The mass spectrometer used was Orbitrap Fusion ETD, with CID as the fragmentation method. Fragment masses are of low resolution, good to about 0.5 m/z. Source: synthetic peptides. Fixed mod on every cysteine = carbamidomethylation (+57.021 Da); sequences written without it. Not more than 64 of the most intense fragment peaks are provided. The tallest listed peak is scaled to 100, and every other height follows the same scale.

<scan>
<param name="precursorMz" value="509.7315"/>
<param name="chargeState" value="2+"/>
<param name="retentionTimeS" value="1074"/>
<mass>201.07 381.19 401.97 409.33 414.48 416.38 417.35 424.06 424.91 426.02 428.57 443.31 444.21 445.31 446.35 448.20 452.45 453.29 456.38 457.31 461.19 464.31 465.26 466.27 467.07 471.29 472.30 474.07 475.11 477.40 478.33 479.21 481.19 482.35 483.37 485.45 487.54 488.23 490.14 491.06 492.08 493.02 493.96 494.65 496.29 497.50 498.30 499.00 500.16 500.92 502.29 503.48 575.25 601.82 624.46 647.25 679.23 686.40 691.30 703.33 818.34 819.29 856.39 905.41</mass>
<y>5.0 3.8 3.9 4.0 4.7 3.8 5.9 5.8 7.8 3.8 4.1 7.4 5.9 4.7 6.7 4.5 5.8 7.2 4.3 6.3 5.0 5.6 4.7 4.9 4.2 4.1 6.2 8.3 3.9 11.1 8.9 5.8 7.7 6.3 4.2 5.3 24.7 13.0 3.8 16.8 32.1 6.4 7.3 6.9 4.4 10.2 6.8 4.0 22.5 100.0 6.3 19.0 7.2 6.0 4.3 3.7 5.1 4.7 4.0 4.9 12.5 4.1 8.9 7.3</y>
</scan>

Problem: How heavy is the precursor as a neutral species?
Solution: M = (m/z − 1.00728) × 2 = 1017.448 Da.

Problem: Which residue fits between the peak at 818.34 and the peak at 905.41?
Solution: Spacing 87.07 -> serine (S), residue mass 87.03.

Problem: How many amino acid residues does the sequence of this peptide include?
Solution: Length: 10 residues.

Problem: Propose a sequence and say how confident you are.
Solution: ISDQGHFAGS (99%)

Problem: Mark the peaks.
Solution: b2 (201.07), y4 (381.19), parent-H2O 2+ (500.92), y6 (575.25), y7 (703.33), y8 (818.34), y8 M+1 (819.29), b8 (856.39), y9 (905.41)